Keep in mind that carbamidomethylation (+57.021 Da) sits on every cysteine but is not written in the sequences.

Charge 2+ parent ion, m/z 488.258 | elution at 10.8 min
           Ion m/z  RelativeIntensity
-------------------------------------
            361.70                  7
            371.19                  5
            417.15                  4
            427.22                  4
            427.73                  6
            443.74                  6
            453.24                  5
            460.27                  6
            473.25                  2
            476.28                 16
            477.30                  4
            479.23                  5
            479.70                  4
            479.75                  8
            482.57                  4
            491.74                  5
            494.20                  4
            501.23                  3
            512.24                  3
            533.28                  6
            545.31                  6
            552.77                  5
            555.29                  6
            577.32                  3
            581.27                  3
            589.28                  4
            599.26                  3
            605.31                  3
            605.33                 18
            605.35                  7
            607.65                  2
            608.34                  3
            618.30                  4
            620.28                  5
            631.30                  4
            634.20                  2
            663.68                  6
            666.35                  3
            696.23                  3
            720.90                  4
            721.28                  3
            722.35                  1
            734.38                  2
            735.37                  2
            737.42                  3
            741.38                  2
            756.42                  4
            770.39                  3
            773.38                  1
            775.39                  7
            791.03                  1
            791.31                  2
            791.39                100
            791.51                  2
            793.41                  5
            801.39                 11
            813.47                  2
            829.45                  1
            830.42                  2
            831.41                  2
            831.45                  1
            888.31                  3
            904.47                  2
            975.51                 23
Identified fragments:
ion	m/z
y4	476.28
y5 +E	605.33
y6 +E	734.38
y7 +G	791.39
y8 +I	904.47
b4	371.19
b8	801.39
y7-18	773.38
y8-18(2+)	443.74
precursor-17(2+)	479.75
precursor	975.51
Plausible peptides:
* AIGEETISR, firm
Calculated mass: 974.5033 Da | Explained intensity: 50% | Cleavages seen: 6 of 8 | Residues the ladder does not order: T6-S8

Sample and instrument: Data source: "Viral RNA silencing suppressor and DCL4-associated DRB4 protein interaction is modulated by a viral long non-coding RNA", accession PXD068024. The sample is from Nicotiana benthamiana. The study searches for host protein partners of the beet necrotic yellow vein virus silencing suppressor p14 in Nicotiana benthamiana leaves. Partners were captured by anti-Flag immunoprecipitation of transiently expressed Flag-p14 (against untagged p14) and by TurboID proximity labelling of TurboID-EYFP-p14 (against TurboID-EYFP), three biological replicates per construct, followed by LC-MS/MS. Conditions of this sample: material: leaf; treatment: TurboID-EYFP-p14 (bait); extract: streptavidin enrichment of biotinylated proteins; dose: 200 µM biotin; time: 40 h post-infiltration plus 6 h biotin; method: timsTOF Pro 2, DDA. Proteins were subjected to digestion with trypsin.